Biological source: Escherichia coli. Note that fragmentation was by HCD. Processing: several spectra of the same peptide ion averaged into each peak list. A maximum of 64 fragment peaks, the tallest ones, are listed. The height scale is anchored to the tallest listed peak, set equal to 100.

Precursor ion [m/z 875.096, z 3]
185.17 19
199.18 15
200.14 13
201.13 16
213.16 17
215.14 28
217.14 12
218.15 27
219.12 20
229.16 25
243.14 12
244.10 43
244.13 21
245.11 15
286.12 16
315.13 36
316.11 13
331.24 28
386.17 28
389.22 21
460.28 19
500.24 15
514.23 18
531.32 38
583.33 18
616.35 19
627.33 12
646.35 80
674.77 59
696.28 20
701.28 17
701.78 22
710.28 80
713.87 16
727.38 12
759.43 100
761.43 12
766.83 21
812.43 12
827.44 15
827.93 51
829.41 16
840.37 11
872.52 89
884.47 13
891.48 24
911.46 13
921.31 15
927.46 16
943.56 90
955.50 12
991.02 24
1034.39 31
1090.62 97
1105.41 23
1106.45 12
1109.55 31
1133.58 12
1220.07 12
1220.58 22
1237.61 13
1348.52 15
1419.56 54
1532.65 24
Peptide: QAAIDASC(cam)KEC(cam)DALFALLDAELAK (confidence 0.90)
Chemical formula: C112H183N29O39S2 | Monoisotopic mass: 2622.2669 Da | Bond coverage: 9 of 23 | Protein: Glutathione S-transferase GstB (gstB, P0ACA7) | Residues: 127-150 | Residues the ladder does not order: Q1-L14, A23-K24
Peak annotations: y7 (759.43); y10 (1090.62); y9 (943.56); y8 (872.52); y6 (646.35); y5 (531.32); y3 (331.24); y2 (218.15); y4 (460.28); y2-NH3 (201.13); int(DAE) (316.11); y2-H2O (200.14)